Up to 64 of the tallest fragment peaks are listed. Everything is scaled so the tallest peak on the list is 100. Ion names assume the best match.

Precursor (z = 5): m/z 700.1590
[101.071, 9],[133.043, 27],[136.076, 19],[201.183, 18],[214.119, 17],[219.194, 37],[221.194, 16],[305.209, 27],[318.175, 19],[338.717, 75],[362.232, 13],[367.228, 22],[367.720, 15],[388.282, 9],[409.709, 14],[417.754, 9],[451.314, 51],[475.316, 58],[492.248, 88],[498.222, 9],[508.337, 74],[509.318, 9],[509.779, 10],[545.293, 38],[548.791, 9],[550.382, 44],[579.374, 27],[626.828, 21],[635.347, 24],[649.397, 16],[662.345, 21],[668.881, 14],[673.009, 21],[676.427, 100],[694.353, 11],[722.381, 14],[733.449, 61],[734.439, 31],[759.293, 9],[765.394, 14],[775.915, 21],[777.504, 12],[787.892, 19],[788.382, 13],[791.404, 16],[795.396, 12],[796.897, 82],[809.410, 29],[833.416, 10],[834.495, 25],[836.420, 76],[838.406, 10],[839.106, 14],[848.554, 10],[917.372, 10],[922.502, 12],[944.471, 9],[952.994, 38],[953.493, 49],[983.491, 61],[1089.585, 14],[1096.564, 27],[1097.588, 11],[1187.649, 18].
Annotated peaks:
451.314: y1
508.337: y2
579.374: y3
676.427: y4
338.717: y4(2+)
733.449: y5
367.228: y5(2+)
834.495: y6
417.754: y6(2+)
662.345: y10(2+)
796.897: y13(2+)
362.232: b1
475.316: b2
635.347: b3
722.381: b4
836.420: b5
983.491: b6
1096.564: b7
952.994: b11(2+)
787.892: y13-18(2+)
788.382: y13-17(2+)
944.471: b11-17(2+)
214.119: internal VN
809.410: internal C(cam)DTK(itraq8)
133.043: imm(C(cam))
305.209: intact tag
953.493: b11(2+) M+1
Proposed peptides:
* (itraq8)-GIC(cam)SNFLC(cam)DTK(itraq8)PGDEVNM(ox)TGPAGK(itraq8) - 99%
Modified residues: an iTRAQ 8-plex tag on the N-terminus, carbamidomethylation on C3, carbamidomethylation on C8, an iTRAQ 8-plex tag on K11, oxidation on M18 and an iTRAQ 8-plex tag on K24 | Error: +0.6 ppm | Bonds covered: 15 of 23 | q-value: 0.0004 | Protein: ferredoxin--NADP(+) reductase (PHATRDRAFT_23717, B7GCT8) | Position in protein: 155-178 | Protein's organism: Phaeodactylum tricornutum | Neutral mass: 3495.759 Da

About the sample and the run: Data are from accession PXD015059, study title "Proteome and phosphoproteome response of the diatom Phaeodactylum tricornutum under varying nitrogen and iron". Material from Phaeodactylum tricornutum was analysed. Experimental condition: material: cells. Proteins were digested with trypsin. Acquired on LTQ Orbitrap Velos.